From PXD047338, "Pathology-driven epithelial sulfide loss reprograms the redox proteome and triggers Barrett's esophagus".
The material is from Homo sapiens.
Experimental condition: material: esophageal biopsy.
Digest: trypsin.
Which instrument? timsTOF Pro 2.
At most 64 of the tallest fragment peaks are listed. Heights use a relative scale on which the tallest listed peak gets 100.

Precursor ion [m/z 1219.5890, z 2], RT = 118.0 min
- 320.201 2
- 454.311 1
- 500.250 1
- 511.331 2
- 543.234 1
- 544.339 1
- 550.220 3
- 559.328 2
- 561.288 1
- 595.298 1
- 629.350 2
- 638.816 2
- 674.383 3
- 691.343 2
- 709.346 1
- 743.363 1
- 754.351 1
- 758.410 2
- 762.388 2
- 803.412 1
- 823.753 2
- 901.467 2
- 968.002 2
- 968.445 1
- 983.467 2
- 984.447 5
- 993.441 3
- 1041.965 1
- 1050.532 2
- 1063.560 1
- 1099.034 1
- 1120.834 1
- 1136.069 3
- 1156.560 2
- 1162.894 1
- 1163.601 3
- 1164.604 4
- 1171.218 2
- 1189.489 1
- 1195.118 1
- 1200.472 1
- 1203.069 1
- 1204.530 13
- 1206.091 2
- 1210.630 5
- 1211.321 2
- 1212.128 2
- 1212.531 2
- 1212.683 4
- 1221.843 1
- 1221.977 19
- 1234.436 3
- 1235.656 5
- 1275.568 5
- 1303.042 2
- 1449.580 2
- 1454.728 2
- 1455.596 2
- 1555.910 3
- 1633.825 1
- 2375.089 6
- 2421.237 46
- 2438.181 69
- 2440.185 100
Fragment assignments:
595.30 → y(5)
709.35 → y(6)
984.45 → y(8)
1204.53 → y(10)
1275.57 → y(11)
1099.03 → y(19) 2+
454.31 → b(5)
511.33 → b(6)
674.38 → b(7)
1050.53 → b(10)
1163.60 → b(11)
1454.73 → b(14)
691.34 → y(6)-H2O
2438.18 → precursor
1164.60 → b(11) M+1
Potential peptides:
* GALVLGYEGW[Trp->Kynurenin]LAGYQM[Oxidation]NFETAK (0.40)
Observed mass: 2437.163 Da